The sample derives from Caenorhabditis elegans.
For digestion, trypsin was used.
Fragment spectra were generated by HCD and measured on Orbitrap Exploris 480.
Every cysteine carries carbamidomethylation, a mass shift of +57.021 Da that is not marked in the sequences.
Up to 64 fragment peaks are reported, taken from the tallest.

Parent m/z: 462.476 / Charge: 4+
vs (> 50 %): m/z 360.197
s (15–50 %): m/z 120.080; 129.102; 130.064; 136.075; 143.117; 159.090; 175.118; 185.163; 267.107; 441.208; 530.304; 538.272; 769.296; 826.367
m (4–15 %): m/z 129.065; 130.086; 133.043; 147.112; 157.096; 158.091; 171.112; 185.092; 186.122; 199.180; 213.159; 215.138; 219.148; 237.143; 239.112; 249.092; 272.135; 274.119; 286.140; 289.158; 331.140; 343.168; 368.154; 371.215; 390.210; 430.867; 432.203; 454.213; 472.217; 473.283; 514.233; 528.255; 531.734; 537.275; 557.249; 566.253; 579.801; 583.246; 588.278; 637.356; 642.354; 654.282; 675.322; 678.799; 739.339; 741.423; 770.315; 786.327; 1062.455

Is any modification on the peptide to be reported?
No, nothing to report.

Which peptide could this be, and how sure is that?
* HETSQADKFSWGIANR (99%)

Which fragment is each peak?
immonium F = 120.080, internal GI-CO = 143.117, y1-NH3 = 158.091, immonium W = 159.090, internal GI = 171.112, y1 = 175.118, y4²⁺ = 237.143, a2 = 239.112, b2 = 267.107, y2-NH3 = 272.135, internal SW = 274.119, y2 = 289.158, internal SWG = 331.140, y3-NH3 = 343.168, y3 = 360.197, b3 = 368.154, y4 = 473.283, y5 = 530.304, b10-H2O²⁺ = 557.249, b10²⁺ = 566.253, b5 = 583.246, b6 = 654.282, b12-H2O²⁺ = 678.799

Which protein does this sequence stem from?
glutamine synthetase (gln-5, Q9XVU2), residues 310 to 325.

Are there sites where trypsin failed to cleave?
1 altogether: after K8.

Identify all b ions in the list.
b2, b3, b5, b6 and b10.